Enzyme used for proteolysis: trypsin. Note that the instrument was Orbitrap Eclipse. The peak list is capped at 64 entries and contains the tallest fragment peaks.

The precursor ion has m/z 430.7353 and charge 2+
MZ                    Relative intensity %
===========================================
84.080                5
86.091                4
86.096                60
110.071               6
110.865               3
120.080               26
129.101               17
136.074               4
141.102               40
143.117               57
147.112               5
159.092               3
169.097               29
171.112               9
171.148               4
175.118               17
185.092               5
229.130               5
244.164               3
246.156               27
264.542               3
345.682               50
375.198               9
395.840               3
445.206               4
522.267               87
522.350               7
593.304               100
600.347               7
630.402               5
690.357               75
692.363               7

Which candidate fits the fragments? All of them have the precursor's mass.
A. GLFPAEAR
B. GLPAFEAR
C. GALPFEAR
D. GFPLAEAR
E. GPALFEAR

The answer is B, GLPAFEAR. Per candidate, the matched b and y ions number 6 for A, 8 for B, 4 for C, 3 for D and 4 for E.

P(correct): 99%
Marked peaks: 86.096 imm(L/I) | 120.080 imm(F) | 141.102 internal-PA-CO | 143.117 a2 | 169.097 internal-PA | 171.112 b2 | 175.118 y1 | 229.130 y2-NH3 | 246.156 y2 | 345.682 y6^2+ | 375.198 y3 | 445.206 internal-PAFE | 522.267 y4 | 593.304 y5 | 690.357 y6